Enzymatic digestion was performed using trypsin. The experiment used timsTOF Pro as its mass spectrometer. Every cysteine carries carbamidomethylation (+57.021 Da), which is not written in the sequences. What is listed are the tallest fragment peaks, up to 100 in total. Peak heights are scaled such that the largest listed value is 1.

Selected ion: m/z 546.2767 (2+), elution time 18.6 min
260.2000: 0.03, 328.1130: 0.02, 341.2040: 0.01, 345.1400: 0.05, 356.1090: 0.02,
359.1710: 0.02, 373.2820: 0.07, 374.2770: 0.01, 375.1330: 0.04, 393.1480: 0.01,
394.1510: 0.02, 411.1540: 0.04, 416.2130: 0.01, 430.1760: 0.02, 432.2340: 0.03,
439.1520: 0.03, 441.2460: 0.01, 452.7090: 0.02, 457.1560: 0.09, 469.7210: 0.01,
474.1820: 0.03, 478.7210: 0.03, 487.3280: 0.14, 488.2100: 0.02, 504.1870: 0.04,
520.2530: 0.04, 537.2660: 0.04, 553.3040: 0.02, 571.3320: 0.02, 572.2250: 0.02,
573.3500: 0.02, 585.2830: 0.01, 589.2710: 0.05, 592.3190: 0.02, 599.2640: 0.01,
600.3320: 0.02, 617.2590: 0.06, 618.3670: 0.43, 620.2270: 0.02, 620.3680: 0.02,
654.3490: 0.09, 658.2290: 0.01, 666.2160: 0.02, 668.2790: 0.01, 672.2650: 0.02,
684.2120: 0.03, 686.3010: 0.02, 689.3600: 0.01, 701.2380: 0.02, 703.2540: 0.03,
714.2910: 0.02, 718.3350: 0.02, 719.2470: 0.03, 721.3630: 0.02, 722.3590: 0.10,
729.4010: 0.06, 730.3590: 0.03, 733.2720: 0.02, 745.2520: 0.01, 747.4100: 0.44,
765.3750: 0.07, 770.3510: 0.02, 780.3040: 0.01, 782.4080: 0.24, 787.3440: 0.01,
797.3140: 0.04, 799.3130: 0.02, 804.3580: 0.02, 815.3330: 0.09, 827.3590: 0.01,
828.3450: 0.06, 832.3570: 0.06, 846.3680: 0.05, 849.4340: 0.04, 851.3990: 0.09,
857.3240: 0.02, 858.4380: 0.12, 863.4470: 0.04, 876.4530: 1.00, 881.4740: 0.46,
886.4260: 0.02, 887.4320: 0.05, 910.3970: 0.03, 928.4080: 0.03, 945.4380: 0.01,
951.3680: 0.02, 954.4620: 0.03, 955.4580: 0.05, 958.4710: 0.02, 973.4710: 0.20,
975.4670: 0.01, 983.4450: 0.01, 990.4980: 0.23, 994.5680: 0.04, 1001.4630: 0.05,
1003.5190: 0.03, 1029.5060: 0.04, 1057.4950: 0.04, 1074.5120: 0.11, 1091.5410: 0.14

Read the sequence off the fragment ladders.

For precursor m/z 546.2767 and charge 2+: neutral mass 1090.539 Da.

The y ions, taken from the C-terminus, build up from water plus a proton (19.018):
y2 260.2000: +241.1822 = perhaps K + L/I (order unknown)
y3 373.2820: +113.0820 = L/I
y4 487.3280: +114.0460 = N
y5 618.3670: +131.0390 = M
y6 747.4100: +129.0430 = E
y7 876.4530: +129.0430 = E
y8 990.4980: +114.0450 = N
Remainder from the last y ion to MH+: 101.05 = T

b ions, from the N-terminus, starting at a proton (1.007):
b(n) 345.1400: +344.1327 = residues left unassigned
b(n) 474.1820: +129.0420 = E
b(n) 832.3570: +358.1750 = residues left unassigned
b(n) 945.4380: +113.0810 = L/I
Gap between the last b ion and the whole peptide (MH+, less water): 128.10 = K

Matched to TNEEMNILK, 1090.533 Da calc. The ladders do not distinguish L from I.

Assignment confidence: 99%
Explained peaks: y2 = 260.2000 | b3-NH3 = 328.1130 | b3 = 345.1400 | y3 = 373.2820 | EMN internal = 375.1330 | b4-NH3 = 457.1560 | b4 = 474.1820 | y4 = 487.3280 | prec-H2O++ = 537.2660 | y5 = 618.3670 | y6-H2O = 729.4010 | y6 = 747.4100 | a7 = 804.3580 | b7-NH3 = 815.3330 | b7 = 832.3570 | y7-H2O = 858.4380 | y7 = 876.4530 | b8-NH3 = 928.4080 | b8 = 945.4380 | y8-NH3 = 973.4710 | y8 = 990.4980 | prec = 1091.5410